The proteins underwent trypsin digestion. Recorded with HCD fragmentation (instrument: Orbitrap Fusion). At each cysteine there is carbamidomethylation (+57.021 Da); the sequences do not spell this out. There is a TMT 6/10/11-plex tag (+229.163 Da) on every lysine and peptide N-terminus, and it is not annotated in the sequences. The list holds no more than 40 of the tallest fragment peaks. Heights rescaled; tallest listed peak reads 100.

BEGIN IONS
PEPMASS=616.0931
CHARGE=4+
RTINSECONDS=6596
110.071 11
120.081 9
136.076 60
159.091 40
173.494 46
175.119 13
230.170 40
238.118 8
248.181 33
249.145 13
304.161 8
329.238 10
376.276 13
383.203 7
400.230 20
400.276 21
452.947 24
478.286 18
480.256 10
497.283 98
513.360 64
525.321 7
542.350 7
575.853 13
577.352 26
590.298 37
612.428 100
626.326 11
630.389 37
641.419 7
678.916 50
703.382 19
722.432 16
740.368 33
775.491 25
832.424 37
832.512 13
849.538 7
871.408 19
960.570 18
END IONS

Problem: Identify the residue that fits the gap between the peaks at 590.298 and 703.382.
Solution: A gap of 113.084 fits leucine or isoleucine (L/I), residue mass 113.084.

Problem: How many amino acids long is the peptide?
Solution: 17 amino acid residues.

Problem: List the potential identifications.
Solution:
1. SSADLEWSPPLKDGGSK (99%)

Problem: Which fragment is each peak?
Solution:
mz,ion
678.916,y9++
159.091,imm(W)
230.170,whole tag
630.389,y8++
590.298,b4+
832.424,b6+
577.352,y4+
452.947,y9+++
703.382,b5+
722.432,y10++
376.276,y1+
525.321,y6++

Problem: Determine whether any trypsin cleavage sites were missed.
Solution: The peptide has 1, after K12.

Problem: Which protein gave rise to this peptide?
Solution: Titin (A0A480SN35), residues 11210 to 11226 (other genes whose proteins hold it: 19).

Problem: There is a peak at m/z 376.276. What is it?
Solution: m/z 376.276 is identified as y1+, representing the last residue (K), charge 1+.

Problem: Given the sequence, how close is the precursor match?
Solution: The theoretical m/z is 616.0940, which gives an error of -1.5 ppm.